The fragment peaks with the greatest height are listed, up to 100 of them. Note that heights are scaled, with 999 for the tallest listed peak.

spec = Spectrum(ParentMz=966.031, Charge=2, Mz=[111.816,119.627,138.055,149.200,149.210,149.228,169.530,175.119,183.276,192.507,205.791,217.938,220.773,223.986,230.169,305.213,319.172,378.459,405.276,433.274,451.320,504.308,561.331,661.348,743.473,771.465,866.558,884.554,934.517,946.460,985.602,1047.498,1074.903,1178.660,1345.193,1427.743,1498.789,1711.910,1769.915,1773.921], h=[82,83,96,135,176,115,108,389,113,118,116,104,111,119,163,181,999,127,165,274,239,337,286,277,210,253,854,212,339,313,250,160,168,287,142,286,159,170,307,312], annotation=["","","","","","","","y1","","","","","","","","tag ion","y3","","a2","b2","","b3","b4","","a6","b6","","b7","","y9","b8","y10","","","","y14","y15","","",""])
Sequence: [TMTpro]-GAAGPLLTPSQSLDGSR [0.99]
Modified residues: a TMTpro tag on the N-terminus; Calculated monoisotopic mass: 1930.0444 Da; Matched intensity: 48%; Bonds covered: 8 of 16; Protein: BTB/POZ domain-containing protein KCTD12 (Kctd12, Q6WVG3); Residues: 191-207; Organism: Mus musculus; Observed mass: 1930.047 Da; Cleavage: one end was not made by the enzyme

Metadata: The sample was sourced from Mus musculus. Digested with trypsin. Mass spectrometer: Orbitrap Fusion Lumos.